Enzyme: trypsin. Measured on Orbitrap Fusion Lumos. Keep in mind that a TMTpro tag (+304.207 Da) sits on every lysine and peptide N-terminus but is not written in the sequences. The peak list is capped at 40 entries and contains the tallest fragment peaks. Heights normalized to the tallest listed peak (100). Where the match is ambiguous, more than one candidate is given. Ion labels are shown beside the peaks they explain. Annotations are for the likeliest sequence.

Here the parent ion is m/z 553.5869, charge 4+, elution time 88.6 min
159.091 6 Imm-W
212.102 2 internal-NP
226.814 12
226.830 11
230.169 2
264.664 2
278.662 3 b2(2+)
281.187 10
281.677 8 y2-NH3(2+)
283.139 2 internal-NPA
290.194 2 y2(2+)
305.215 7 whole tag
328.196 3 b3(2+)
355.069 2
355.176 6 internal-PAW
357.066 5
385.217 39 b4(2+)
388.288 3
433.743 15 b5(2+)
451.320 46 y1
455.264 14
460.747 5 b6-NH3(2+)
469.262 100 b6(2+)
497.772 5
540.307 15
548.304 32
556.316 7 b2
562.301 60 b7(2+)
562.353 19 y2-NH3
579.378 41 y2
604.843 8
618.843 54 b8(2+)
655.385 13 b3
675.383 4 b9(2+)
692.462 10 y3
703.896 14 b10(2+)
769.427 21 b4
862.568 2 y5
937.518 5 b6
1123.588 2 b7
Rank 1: NHVNPAWLIGLLQK (confidence 99%)
PTMs: only the fixed ones
Calculated mass: 2210.3185 Da
Cleavages seen: 12 of 13
Stretches of unproven order: N1-H2